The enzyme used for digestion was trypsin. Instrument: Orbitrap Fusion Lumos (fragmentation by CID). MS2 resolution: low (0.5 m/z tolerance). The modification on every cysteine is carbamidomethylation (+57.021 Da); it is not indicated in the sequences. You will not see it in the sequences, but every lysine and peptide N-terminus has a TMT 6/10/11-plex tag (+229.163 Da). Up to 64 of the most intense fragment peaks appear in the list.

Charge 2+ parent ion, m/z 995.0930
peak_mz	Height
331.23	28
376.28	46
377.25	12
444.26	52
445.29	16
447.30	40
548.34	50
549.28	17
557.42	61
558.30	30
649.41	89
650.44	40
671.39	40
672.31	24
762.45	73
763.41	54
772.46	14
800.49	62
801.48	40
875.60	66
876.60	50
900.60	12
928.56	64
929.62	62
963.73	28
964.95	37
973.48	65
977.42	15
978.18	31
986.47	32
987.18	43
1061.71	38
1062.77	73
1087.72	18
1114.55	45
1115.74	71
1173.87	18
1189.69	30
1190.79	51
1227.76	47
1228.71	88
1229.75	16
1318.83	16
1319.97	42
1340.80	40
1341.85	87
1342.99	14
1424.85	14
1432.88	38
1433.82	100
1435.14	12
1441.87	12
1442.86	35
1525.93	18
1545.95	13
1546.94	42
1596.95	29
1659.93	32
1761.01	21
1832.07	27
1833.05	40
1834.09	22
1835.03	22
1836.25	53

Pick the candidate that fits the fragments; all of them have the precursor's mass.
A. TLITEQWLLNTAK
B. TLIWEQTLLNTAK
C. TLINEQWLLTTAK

C (TLINEQWLLTTAK). For the b and y ions, the match counts are 9 for A, 9 for B and 21 for C.

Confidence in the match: 99%
Assignments: 331.23: b1 | 376.28: y1 | 377.25: y1+i | 444.26: b2 | 445.29: b2+i | 447.30: y2 | 548.34: y3 | 549.28: y3+i | 557.42: b3 | 558.30: b3+i | 649.41: y4 | 650.44: y4+i | 671.39: b4 | 762.45: y5 | 772.46: a5 | 800.49: b5 | 801.48: b5+i | 875.60: y6 | 900.60: a6 | 928.56: b6 | 986.47: p-H2O^2 | 1061.71: y7 | 1114.55: b7 | 1189.69: y8 | 1227.76: b8 | 1318.83: y9 | 1340.80: b9 | 1424.85: b10-NH3 | 1432.88: y10 | 1441.87: b10 | 1525.93: b11-NH3 | 1545.95: y11 | 1596.95: b12-NH3